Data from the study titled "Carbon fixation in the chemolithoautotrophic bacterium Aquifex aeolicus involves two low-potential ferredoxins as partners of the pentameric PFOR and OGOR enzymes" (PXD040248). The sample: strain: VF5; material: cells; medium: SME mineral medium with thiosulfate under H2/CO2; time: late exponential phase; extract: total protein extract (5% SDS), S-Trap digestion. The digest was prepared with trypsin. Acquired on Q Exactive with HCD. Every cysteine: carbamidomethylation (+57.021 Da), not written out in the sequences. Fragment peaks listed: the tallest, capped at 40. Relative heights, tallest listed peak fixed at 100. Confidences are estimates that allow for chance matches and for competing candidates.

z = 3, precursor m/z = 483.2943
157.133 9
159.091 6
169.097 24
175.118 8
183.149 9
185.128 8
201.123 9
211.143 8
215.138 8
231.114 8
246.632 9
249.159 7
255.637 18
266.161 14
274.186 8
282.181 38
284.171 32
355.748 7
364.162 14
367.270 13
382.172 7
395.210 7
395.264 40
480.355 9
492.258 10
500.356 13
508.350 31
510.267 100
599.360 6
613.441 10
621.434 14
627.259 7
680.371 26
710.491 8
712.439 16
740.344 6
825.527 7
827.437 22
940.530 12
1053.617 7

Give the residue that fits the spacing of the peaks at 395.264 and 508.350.
Between the peaks lies a gap of 113.086, matching leucine or isoleucine (L/I), for which the residue mass is 113.084.

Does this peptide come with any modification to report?
No, there is none to report.

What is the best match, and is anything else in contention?
IPAIILFGIPEHK (prob. 0.98)

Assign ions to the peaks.
| m/z | ion |
|---|---|
| 284.171 | y2 |
| 510.267 | y4 |
| 255.637 | y4^2+ |
| 680.371 | y6 |
| 827.437 | y7 |
| 940.530 | y8 |
| 1053.617 | y9 |
| 211.143 | b2 |
| 282.181 | b3 |
| 395.264 | b4 |
| 508.350 | b5 |
| 621.434 | b6 |
| 825.527 | b8 |
| 266.161 | y2-18 |
| 395.210 | y3-18 |
| 492.258 | y4-18 |
| 246.632 | y4-18^2+ |
| 183.149 | a2 |
| 367.270 | a4 |
| 480.355 | a5 |
| 157.133 | int AI-28 |
| 169.097 | int PA |
| 185.128 | int AI |
| 364.162 | int PEH |

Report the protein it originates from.
Delta-aminolevulinic acid dehydratase (hemB, O67876), residues 76 to 88.

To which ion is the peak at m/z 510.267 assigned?
Identity of m/z 510.267: y4 - the last 4 residues (PEHK), charge 1+.

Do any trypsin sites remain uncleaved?
Count: 0.

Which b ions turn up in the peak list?
b2, b3, b4, b5, b6 and b8.